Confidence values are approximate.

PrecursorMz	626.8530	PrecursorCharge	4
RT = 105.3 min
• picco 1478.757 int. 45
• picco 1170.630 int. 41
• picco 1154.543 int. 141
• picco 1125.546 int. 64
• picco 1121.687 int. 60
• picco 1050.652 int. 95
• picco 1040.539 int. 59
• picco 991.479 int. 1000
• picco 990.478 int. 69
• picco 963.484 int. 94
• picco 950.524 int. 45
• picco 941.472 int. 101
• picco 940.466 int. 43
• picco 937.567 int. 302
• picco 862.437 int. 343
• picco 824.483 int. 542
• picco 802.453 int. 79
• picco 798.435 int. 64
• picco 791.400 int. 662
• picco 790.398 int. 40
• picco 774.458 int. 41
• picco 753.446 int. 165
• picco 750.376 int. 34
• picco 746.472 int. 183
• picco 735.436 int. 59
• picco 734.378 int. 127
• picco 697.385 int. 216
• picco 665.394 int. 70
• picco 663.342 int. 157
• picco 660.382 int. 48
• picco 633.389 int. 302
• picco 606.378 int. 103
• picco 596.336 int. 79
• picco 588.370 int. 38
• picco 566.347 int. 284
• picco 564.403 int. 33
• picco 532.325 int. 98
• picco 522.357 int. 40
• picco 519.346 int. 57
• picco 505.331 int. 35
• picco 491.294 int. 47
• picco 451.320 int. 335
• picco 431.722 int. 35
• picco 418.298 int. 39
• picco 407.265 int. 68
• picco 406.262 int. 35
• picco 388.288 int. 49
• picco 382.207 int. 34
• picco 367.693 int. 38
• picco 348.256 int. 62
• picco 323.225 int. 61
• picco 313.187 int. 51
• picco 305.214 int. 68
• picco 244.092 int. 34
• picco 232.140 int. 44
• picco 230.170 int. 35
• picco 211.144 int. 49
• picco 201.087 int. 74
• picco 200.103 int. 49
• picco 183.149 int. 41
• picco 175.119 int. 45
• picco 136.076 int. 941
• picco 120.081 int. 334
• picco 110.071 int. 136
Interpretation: (tmtpro)-LSTFAILAQLSADATMDK(tmtpro) - very high
Mods: a TMTpro tag on the N-terminus and a TMTpro tag on K18 | Formula: C99[13C]14H188N22[15N]4O34S | Mass error: -1.0 ppm | Intensity explained: 33% | Bonds covered: 12 of 17 | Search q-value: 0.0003 | Organism: Rattus norvegicus | Neutral mass: 2503.383 Da
Assigned peaks: 120.08 -> imm(F); 305.21 -> whole tag; 313.19 -> int(LAQ); 418.30 -> b1; 451.32 -> y1; 505.33 -> b2; 566.35 -> y2; 588.37 -> b3-H2O; 606.38 -> b3; 697.39 -> y3; 735.44 -> b4-H2O; 753.45 -> b4; 798.44 -> y4; 824.48 -> b5; 937.57 -> b6; 1050.65 -> b7; 1121.69 -> b8; 1125.55 -> y8-NH3

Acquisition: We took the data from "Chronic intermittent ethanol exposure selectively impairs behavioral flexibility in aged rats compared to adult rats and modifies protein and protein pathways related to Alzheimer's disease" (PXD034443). Sampled organism(s): Rattus norvegicus. Conditions of this sample: material: hippocampus; time: young adult (8 weeks old at start); tmt mix: ethanol gavage and water gavage rats; fraction: 21. Digested with trypsin. The instrument used was Q Exactive HF.